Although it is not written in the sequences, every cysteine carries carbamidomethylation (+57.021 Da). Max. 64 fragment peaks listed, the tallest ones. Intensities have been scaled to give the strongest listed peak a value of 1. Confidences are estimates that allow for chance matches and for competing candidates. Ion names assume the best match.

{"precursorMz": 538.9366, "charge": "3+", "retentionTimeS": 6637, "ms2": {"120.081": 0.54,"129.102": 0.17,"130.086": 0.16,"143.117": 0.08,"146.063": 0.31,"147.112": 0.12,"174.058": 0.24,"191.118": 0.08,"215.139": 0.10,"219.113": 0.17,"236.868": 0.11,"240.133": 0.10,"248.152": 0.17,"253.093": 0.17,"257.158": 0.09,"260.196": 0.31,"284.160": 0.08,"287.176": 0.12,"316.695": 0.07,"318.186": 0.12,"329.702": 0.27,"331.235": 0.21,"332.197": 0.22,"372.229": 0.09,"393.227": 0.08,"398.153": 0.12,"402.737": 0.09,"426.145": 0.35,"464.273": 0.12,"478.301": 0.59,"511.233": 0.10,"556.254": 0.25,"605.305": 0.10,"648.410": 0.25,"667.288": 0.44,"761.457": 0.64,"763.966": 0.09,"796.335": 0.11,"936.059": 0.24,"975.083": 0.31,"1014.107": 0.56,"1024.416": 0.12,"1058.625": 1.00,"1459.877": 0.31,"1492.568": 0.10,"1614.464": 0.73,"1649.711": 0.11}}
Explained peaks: {"147.11": "y1+", "260.20": "y2+", "331.24": "y3+", "478.30": "y4+", "648.41": "y6+", "174.06": "b1+", "426.15": "b3+", "667.29": "b5+", "796.34": "b6+", "1024.42": "b9+", "129.10": "y1-H2O+", "130.09": "y1-NH3+", "146.06": "a1+", "398.15": "a3+", "332.20": "int. IFA", "120.08": "imm F"}
Top hit: [Acetyl]-MDHLQEGNGIFALK
Match confidence: high
PTMs: acetylation on the N-terminus
Mass error: +0.5 ppm
Cleavages seen: 10 of 13
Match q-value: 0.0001
From protein: Serpin B6 (Serpinb6a, A0ABK0LM84)
Protein positions: 65-78
Observed mass: 1613.788 Da
Stretches of unproven order: D2-H3, L4-Q5, G7-N8

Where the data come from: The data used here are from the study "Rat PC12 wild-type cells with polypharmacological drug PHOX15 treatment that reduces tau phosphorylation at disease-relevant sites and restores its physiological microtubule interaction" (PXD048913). Sample species: Rattus norvegicus. The protease used was trypsin. Acquisition was done on Q Exactive.